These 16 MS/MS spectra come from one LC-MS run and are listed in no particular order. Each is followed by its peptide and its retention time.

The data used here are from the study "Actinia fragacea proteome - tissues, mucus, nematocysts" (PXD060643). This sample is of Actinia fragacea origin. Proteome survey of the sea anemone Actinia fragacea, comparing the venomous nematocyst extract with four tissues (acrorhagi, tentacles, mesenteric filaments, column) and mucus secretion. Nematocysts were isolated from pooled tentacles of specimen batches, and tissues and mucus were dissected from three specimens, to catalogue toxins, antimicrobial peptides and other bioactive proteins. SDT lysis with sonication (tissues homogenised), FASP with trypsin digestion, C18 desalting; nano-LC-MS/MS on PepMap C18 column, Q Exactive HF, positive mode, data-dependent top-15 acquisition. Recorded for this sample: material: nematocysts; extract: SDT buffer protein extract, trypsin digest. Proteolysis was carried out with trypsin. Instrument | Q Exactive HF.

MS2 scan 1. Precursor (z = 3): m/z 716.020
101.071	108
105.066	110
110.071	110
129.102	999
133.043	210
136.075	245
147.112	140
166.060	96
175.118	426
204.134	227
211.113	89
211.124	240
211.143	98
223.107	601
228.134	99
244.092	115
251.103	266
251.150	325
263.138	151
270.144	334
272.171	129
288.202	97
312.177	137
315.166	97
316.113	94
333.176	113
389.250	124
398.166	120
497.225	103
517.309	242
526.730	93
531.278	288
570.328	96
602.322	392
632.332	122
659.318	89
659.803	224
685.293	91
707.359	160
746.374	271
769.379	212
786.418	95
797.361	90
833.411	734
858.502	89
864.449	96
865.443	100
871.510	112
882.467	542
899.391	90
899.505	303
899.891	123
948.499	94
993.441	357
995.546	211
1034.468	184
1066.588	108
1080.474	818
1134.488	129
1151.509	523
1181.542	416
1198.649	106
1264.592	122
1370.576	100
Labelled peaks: 101.071 (immonium Q), 133.043 (immonium C(cam)), 175.118 (y1), 211.143 (b2-NH3), 244.092 (internal ADG), 288.202 (y2), 389.250 (y3), 398.166 (internal PNAD), 497.225 (y8^2), 517.309 (y4), 632.332 (y5), 746.374 (y6), 769.379 (b8), 833.411 (y7), 864.449 (b9-H2O), 865.443 (b9-NH3), 882.467 (b9), 993.441 (y8), 995.546 (b10), 1066.588 (b11), 1080.474 (y9), 1134.488 (y10-NH3), 1151.509 (y10), 1264.592 (y11)
Rank 1: VKPNADGSLLASC[Carbamidomethyl]SNDQTIR, 90%
Apparently also in the isolation window: LSNRPAFLPTEGK, charge 2, m/z 715.39; its peaks: 147.112 (y1), 204.134 (y2), 315.166 (b3), 333.176 (y3), 531.278 (y5), 899.505 (b8)
Retention time: 34.9 min

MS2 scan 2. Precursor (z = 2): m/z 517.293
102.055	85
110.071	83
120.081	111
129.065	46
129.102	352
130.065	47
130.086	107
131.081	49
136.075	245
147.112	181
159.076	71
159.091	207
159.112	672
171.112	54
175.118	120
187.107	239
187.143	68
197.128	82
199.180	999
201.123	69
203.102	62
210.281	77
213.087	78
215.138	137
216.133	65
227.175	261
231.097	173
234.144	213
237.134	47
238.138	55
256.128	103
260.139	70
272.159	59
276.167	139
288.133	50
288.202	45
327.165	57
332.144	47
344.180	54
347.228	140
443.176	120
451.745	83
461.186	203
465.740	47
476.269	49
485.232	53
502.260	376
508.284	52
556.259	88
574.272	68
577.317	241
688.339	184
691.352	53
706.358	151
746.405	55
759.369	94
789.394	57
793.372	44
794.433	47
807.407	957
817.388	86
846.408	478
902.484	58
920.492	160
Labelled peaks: 102.055 (immonium E), 129.102 (y1-H2O), 130.086 (y1-NH3), 147.112 (y1), 187.143 (internal LT-CO), 197.128 (internal LT-H2O), 199.180 (a2), 201.123 (internal IS), 203.102 (internal TE-CO), 213.087 (internal TE-H2O), 215.138 (internal LT), 216.133 (y2-H2O), 227.175 (b2), 231.097 (internal TE), 234.144 (y2), 332.144 (internal TET), 344.180 (internal LTE), 347.228 (y3), 451.745 (y8-H2O^2), 461.186 (internal TETE), 476.269 (y4), 508.284 (parent-H2O^2), 577.317 (y5), 706.358 (y6), 789.394 (y7-H2O), 807.407 (y7), 902.484 (y8-H2O), 920.492 (y8)
Rank 1: LLTETEISK, 99%
Retention time: 30.2 min

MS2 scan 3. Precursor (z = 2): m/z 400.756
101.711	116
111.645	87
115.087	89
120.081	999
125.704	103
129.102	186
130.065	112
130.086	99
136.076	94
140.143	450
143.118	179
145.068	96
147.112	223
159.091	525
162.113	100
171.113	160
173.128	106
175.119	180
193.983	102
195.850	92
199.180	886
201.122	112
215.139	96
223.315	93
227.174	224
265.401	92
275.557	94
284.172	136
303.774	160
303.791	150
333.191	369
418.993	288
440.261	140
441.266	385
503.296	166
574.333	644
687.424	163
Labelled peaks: 129.102 (y1-H2O), 130.086 (y1-NH3), 147.112 (y1), 159.091 (immonium W), 199.180 (a2), 227.174 (b2), 333.191 (y2), 503.296 (y4), 574.333 (y5)
Rank 1: LLAGLWK, 98%
Retention time: 55.2 min

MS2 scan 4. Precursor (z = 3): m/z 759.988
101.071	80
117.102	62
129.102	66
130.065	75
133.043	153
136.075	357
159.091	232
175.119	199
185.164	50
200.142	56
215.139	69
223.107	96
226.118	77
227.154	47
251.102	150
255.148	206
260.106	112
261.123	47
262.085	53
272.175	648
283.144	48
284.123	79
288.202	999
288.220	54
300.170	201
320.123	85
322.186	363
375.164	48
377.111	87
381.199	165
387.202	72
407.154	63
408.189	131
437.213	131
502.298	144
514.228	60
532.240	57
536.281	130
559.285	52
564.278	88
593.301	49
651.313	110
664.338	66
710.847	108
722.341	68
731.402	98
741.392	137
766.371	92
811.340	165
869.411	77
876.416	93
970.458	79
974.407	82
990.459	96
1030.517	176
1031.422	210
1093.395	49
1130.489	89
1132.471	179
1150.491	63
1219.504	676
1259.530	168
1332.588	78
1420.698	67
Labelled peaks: 101.071 (immonium Q), 133.043 (immonium C(cam)), 136.075 (immonium Y), 175.119 (y1), 223.107 (a2), 251.102 (b2), 320.123 (b3-H2O), 322.186 (y2), 375.164 (internal PYN), 381.199 (y6^2), 407.154 (b4-H2O), 437.213 (y3), 536.281 (y4), 664.338 (y5), 876.416 (y7), 990.459 (y8), 1132.471 (y9-H2O), 1150.491 (y9), 1219.504 (y10-H2O)
Rank 1: YSSSPYNQNSC[Carbamidomethyl]NDPQVDFR, 99%
Retention time: 41.2 min

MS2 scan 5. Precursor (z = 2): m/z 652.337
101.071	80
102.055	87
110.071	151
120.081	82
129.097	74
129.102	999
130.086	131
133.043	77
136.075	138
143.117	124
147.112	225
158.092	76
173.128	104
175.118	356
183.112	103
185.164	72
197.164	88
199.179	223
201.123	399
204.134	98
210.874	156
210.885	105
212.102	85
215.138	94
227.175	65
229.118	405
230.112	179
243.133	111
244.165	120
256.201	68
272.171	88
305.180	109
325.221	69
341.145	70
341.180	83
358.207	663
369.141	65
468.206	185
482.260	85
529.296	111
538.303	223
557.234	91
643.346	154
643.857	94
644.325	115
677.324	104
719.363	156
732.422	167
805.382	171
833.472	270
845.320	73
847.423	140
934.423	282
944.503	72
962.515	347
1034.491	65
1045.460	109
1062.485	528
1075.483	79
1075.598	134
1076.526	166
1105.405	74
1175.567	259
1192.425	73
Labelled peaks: 101.071 (immonium Q), 102.055 (immonium E), 158.092 (y1-NH3), 175.118 (y1), 482.260 (b4-NH3), 677.324 (y5), 805.382 (y6), 934.423 (y7), 1045.460 (y8-NH3), 1062.485 (y8), 1175.567 (y9)
Rank 1: KIQEQMELER, 99%
Retention time: 23.0 min

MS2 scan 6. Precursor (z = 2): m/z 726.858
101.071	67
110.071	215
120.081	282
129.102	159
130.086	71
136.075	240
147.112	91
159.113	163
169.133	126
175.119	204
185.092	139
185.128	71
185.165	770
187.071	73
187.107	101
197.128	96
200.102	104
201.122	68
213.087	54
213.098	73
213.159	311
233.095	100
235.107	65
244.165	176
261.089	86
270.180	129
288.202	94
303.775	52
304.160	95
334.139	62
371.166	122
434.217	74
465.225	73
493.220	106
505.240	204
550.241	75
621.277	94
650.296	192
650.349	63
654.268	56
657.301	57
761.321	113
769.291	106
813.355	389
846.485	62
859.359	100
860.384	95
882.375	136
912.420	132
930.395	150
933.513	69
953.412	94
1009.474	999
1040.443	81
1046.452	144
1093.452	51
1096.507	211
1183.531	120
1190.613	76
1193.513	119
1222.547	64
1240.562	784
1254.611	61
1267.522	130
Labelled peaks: 136.075 (immonium Y), 169.133 (internal PV-CO), 175.119 (y1), 185.092 (internal SP), 185.165 (a2), 197.128 (internal PV), 213.159 (b2), 270.180 (b3), 434.217 (y3), 505.240 (y8^2), 650.296 (y5), 813.355 (y6), 912.420 (y7), 1009.474 (y8), 1096.507 (y9), 1183.531 (y10), 1222.547 (y11-H2O), 1240.562 (y11)
Rank 1: LVGSSPVYSEC[Carbamidomethyl]VR, 90%
Retention time: 35.5 min

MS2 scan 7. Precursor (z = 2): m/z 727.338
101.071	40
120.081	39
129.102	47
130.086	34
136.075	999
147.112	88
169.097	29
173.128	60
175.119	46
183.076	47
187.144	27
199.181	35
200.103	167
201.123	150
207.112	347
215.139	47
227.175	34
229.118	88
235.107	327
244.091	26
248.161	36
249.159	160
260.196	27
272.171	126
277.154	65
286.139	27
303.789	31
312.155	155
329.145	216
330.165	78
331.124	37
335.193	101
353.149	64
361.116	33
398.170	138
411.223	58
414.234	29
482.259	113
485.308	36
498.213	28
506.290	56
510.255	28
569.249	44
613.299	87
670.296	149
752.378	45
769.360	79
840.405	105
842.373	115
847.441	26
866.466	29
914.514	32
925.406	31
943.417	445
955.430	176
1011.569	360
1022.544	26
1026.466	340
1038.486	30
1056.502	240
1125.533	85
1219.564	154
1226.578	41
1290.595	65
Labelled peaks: 120.081 (immonium F), 129.102 (y1-H2O), 130.086 (y1-NH3), 136.075 (immonium Y), 147.112 (y1), 187.144 (internal LT-CO), 207.112 (a2), 215.139 (internal LT), 235.107 (b2), 248.161 (y2), 249.159 (internal YL-CO), 277.154 (internal YL), 331.124 (internal TND), 335.193 (y3), 361.116 (internal NDM), 398.170 (b3), 482.259 (y4), 613.299 (y5), 842.373 (y7), 925.406 (y8-H2O), 943.417 (y8), 1038.486 (y9-H2O), 1056.502 (y9), 1219.564 (y10), 1290.595 (y11)
Rank 1: YAYLTNDMFSTK, 99%
Apparently also in the isolation window: DLTVADAVTAC[Carbamidomethyl]YR, charge 2, m/z 727.85; its peaks: 175.119 (y1), 229.118 (b2), 330.165 (b3), 498.213 (y3), 569.249 (y4), 670.296 (y5), 769.360 (y6), 840.405 (y7), 955.430 (y8), 1026.466 (y9), 1125.533 (y10), 1226.578 (y11)
Retention time: 56.5 min

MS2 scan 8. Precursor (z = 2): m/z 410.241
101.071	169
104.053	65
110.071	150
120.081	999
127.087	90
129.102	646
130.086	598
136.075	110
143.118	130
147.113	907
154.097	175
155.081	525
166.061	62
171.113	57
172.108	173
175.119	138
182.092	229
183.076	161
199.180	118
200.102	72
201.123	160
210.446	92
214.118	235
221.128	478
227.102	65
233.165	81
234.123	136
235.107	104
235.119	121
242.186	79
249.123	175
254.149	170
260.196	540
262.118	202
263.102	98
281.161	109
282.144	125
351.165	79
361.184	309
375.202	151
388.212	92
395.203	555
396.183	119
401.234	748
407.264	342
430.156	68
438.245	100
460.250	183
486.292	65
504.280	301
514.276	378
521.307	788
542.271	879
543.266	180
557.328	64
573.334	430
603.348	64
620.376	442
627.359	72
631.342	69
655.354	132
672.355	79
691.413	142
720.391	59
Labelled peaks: 101.071 (a1), 120.081 (immonium F), 129.102 (y1-H2O), 130.086 (y1-NH3), 143.118 (internal AV-CO), 147.113 (y1), 171.113 (internal AV), 172.108 (a2), 182.092 (b2-H2O), 183.076 (b2-NH3), 200.102 (b2), 214.118 (internal VN), 234.123 (internal NF-CO), 242.186 (y2-H2O), 260.196 (y2), 262.118 (internal NF), 281.161 (b3-H2O), 282.144 (b3-NH3), 361.184 (internal VNF), 375.202 (internal NFL), 395.203 (b4-H2O), 396.183 (b4-NH3), 401.234 (parent-H2O^2), 407.264 (y3), 504.280 (y4-NH3), 521.307 (y4), 542.271 (b5-H2O), 603.348 (y5-NH3), 620.376 (y5), 655.354 (b6-H2O), 691.413 (y6)
Rank 1: QAVNFLK, 99%
Retention time: 32.8 min

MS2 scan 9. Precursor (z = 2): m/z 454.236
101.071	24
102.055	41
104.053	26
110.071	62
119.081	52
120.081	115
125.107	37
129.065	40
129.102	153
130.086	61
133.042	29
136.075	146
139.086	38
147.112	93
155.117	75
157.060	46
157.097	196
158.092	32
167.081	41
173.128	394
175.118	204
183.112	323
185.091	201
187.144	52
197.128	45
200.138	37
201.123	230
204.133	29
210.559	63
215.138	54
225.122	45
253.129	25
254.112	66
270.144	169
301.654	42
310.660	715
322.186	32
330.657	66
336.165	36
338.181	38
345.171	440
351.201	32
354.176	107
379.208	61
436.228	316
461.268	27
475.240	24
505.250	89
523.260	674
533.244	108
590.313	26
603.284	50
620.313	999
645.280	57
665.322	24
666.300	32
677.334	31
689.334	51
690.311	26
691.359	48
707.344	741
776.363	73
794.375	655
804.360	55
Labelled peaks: 120.081 (immonium F), 157.097 (internal SP-CO), 158.092 (y1-NH3), 167.081 (internal SP-H2O), 173.128 (a2), 175.118 (y1), 183.112 (b2-H2O), 185.091 (internal SP), 201.123 (b2), 253.129 (y5-H2O^2), 270.144 (b3-H2O), 301.654 (y6-H2O^2), 310.660 (y6^2), 322.186 (y2), 345.171 (y7-H2O^2), 354.176 (y7^2), 379.208 (y3), 436.228 (y4), 505.250 (y5-H2O), 523.260 (y5), 603.284 (y6-NH3), 620.313 (y6), 689.334 (y7-H2O), 707.344 (y7), 776.363 (y8-H2O), 794.375 (y8)
Rank 1: LSSPSGGFR, 99%
Retention time: 22.4 min

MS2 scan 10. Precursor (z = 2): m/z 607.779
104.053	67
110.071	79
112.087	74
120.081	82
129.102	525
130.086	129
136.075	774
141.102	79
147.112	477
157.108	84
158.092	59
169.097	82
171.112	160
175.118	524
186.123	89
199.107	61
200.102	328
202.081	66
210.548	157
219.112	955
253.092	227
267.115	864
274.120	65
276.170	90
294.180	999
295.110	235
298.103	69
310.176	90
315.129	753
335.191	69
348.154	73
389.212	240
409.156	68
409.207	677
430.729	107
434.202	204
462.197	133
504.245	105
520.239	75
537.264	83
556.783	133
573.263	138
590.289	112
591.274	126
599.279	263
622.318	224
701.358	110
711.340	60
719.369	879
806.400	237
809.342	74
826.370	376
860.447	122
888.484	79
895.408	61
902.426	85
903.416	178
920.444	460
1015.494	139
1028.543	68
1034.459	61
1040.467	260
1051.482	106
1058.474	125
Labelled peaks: 104.053 (immonium M), 129.102 (y1-H2O), 130.086 (y1-NH3), 136.075 (immonium Y), 147.112 (y1), 267.115 (a2), 295.110 (b2), 310.176 (y2), 409.156 (b3), 573.263 (internal PPNTY), 622.318 (y5), 701.358 (y6-H2O), 719.369 (y6), 806.400 (y7), 902.426 (y8-H2O), 903.416 (y8-NH3), 920.444 (y8), 1034.459 (y9-NH3), 1051.482 (y9)
Rank 1: YMNSPPNTYK, 99%
Retention time: 22.7 min

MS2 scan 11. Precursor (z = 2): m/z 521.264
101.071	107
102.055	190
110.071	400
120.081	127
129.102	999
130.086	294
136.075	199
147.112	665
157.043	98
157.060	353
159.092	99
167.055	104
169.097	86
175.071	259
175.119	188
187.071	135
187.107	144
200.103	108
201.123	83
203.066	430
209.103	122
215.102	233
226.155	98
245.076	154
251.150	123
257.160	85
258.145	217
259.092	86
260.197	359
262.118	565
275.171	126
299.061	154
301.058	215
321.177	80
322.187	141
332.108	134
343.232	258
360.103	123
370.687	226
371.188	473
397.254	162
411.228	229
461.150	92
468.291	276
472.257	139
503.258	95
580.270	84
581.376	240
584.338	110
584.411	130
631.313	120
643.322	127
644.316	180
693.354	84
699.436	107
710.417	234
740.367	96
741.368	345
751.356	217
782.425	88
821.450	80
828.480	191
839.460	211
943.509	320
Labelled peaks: 102.055 (immonium E), 110.071 (immonium H), 129.102 (y1-H2O), 130.086 (y1-NH3), 147.112 (y1), 175.071 (a2), 203.066 (b2), 260.197 (y2), 322.187 (internal IAH), 332.108 (b3), 397.254 (y3), 411.228 (y7-H2O^2), 461.150 (b4), 468.291 (y4), 581.376 (y5), 710.417 (y6), 821.450 (y7-H2O), 839.460 (y7)
Rank 1: SDEEIAHIK, 99%
Retention time: 17.3 min

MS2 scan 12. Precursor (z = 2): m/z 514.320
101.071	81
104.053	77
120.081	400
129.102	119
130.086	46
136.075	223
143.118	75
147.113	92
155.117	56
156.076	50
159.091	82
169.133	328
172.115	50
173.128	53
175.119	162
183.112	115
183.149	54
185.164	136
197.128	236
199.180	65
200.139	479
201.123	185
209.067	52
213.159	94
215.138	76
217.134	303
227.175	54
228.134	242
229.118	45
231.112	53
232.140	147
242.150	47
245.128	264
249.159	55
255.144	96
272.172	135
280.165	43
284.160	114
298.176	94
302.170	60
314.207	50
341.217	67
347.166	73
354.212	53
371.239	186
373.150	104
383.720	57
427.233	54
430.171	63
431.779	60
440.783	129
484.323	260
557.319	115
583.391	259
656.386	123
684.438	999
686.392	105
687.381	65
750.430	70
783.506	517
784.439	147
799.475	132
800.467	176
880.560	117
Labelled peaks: 120.081 (immonium F), 169.133 (internal PV-CO), 173.128 (internal VT-CO), 175.119 (y1), 183.112 (internal VT-H2O), 185.164 (internal VI-CO), 197.128 (internal PV), 201.123 (internal VT), 213.159 (internal VI), 217.134 (a2), 245.128 (b2), 255.144 (y2-NH3), 272.172 (y2), 280.165 (internal PVT-H2O), 298.176 (internal PVT), 314.207 (internal TVI), 354.212 (y3-NH3), 371.239 (y3), 427.233 (b4-H2O), 431.779 (y8-H2O^2), 440.783 (y8^2), 484.323 (y4), 583.391 (y5), 684.438 (y6), 783.506 (y7), 880.560 (y8)
Rank 1: FPVTVIVPR, 99%
Retention time: 56.5 min

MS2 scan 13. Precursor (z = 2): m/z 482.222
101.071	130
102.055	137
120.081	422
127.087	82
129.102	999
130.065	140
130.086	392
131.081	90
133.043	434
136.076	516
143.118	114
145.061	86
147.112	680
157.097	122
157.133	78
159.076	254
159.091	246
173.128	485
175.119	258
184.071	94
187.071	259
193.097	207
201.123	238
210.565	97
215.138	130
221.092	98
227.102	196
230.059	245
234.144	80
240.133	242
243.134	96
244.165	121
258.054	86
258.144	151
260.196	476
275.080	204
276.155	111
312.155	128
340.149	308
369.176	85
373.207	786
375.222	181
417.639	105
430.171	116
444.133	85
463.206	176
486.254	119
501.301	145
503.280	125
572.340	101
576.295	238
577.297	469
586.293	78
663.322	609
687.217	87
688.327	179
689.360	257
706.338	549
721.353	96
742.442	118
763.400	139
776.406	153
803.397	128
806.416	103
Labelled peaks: 101.071 (immonium Q), 129.102 (y1-H2O), 130.086 (y1-NH3), 133.043 (a1), 147.112 (y1), 159.091 (immonium W), 258.054 (b2-NH3), 260.196 (y2), 275.080 (b2), 375.222 (y3), 430.171 (internal WQD), 444.133 (b3-NH3), 486.254 (y4-NH3), 503.280 (y4), 687.217 (b5-NH3), 689.360 (y5), 803.397 (y6)
Rank 1: C[Carbamidomethyl]NWQDLK, 99%
Apparently also in the isolation window: GSIEGFPEK, charge 2, m/z 482.24; its peaks: 145.061 (b2), 258.144 (b3), 276.155 (y2), 373.207 (y3), 577.297 (y5), 688.327 (b7), 706.338 (y6)
Retention time: 30.2 min

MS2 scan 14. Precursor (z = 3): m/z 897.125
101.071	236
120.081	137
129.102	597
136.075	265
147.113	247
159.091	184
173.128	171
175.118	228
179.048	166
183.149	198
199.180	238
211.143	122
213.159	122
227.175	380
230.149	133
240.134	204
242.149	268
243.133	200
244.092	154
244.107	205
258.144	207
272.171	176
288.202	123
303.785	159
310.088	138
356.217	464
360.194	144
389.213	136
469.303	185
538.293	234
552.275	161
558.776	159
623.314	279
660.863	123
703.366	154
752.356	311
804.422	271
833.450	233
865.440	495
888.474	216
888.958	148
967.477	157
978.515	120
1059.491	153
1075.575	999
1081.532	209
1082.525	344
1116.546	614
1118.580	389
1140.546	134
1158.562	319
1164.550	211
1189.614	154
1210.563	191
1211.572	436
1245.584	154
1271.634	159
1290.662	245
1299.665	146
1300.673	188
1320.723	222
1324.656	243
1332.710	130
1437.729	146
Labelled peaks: 101.071 (immonium Q), 129.102 (y1-H2O), 136.075 (immonium Y), 147.113 (y1), 230.149 (a2), 240.134 (b2-H2O), 258.144 (b2), 356.217 (internal ILE), 389.213 (y4), 538.293 (y10^2), 552.275 (y5), 623.314 (y6), 752.356 (y7), 865.440 (y8), 978.515 (y9), 1059.491 (b10), 1075.575 (y10), 1140.546 (b11-H2O), 1158.562 (b11), 1189.614 (y11), 1271.634 (b12), 1290.662 (y12)
Rank 1: EKTGGTLEDQVIQTNPILEAYGNAK, 99%
Retention time: 76.0 min

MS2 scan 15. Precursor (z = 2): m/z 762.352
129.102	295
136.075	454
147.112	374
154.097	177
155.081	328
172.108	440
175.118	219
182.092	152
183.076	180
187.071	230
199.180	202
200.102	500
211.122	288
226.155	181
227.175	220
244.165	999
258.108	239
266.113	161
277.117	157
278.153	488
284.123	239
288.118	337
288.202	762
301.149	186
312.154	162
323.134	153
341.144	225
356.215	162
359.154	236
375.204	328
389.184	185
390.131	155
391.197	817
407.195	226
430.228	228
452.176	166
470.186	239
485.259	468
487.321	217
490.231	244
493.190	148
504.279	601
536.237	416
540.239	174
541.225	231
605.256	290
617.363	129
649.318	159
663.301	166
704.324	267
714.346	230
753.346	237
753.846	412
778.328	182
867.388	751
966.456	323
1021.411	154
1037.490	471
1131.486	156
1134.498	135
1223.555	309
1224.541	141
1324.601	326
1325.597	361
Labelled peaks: 129.102 (y1-H2O), 136.075 (immonium Y), 147.112 (y1), 172.108 (a2), 182.092 (b2-H2O), 183.076 (b2-NH3), 187.071 (internal GE), 200.102 (b2), 226.155 (y2-H2O), 244.165 (y2), 258.108 (internal GEA), 284.123 (b3-NH3), 288.118 (internal TGE), 301.149 (b3), 341.144 (b4-NH3), 359.154 (internal ATGE), 375.204 (y3), 470.186 (b5-NH3), 490.231 (y4), 493.190 (internal YVDD), 540.239 (b6-H2O), 541.225 (b6-NH3), 605.256 (y5), 704.324 (y6), 753.346 (parent-H2O^2), 753.846 (parent-NH3^2), 867.388 (y7), 966.456 (y8), 1037.490 (y9), 1131.486 (b11-H2O), 1223.555 (y11), 1324.601 (y12), 1325.597 (y12 M+1)
Rank 1: QATGEAVYVDDMPK, 90%
Retention time: 40.8 min

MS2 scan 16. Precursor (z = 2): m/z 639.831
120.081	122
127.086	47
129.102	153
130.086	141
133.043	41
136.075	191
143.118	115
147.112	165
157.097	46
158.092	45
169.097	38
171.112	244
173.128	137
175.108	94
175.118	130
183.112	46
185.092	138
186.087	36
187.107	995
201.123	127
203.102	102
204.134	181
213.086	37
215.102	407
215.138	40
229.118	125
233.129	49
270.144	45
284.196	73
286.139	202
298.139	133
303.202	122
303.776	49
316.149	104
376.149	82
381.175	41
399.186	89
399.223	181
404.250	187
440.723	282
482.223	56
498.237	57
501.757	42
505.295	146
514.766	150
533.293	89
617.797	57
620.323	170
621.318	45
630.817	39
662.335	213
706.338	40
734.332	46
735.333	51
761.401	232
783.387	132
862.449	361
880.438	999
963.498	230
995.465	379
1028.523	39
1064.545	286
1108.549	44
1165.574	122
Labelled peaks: 129.102 (y1-H2O), 130.086 (y1-NH3), 136.075 (immonium Y), 143.118 (a2), 147.112 (y1), 171.112 (b2), 284.196 (b3), 286.139 (internal GID), 303.202 (y3), 376.149 (internal DPY), 399.223 (b4), 404.250 (y4), 440.723 (y8^2), 498.237 (y9^2), 505.295 (y5), 620.323 (y6), 783.387 (y7), 880.438 (y8), 995.465 (y9), 1108.549 (y10), 1165.574 (y11)
Rank 1: LGIDPYDTTGVK, 99%
Retention time: 46.5 min